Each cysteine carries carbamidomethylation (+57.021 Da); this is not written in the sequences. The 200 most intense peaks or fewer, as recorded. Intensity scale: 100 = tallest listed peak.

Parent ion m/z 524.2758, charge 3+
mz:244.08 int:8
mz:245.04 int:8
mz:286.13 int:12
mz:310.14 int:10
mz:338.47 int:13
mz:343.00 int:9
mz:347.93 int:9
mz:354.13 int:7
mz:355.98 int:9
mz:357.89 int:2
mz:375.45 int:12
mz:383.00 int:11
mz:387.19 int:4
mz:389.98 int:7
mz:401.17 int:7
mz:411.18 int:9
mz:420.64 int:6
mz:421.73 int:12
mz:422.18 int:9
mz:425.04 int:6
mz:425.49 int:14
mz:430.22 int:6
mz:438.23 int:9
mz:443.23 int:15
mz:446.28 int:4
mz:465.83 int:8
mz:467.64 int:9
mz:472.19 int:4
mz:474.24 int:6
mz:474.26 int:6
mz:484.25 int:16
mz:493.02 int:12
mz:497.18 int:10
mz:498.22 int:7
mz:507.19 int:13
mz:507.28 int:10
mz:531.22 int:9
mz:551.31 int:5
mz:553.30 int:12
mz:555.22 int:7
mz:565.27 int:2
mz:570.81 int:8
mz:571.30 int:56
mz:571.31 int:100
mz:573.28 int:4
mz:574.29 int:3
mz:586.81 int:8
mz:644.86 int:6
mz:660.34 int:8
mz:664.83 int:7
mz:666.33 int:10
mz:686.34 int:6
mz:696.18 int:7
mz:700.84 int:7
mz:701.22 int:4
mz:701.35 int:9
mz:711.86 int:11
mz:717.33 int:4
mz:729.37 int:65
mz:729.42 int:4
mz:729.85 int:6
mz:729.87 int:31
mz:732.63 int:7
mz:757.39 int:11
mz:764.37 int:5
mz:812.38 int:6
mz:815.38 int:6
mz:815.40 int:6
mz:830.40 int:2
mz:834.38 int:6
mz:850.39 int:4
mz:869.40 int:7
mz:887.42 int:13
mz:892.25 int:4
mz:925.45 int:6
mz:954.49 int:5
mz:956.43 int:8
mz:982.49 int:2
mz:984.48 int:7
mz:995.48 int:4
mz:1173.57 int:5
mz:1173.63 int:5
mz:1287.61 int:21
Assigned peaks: y4 = 474.26; y6 +WP = 757.39; y10²⁺ = 586.81; y11 +D = 1287.61; y13²⁺ +GL = 729.37; b6 = 571.31; b7 +D = 686.34; b6-H2O = 553.30; b9-H2O = 982.49; y13²⁺ 13C = 729.87
Suggested sequence: IGLDATDKWPPETK
Chance of being right: 99%
Also possible: nothing close
Elemental formula: C71H111N17O23
Calculated monoisotopic mass: 1569.8039 Da
Matched intensity: 30%
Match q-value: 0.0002
Protein match: 3-polyprenyl-4-hydroxybenzoate decarboxylase (CCNA_00315, A0A0H3C3A6)
Protein positions: 461-474
Organism: Caulobacter vibrioides

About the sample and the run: The sample material stems from Caulobacter vibrioides NA1000. The sample: strain: NA1000; medium: PYE. For digestion, trypsin was used. Instrument | timsTOF Pro.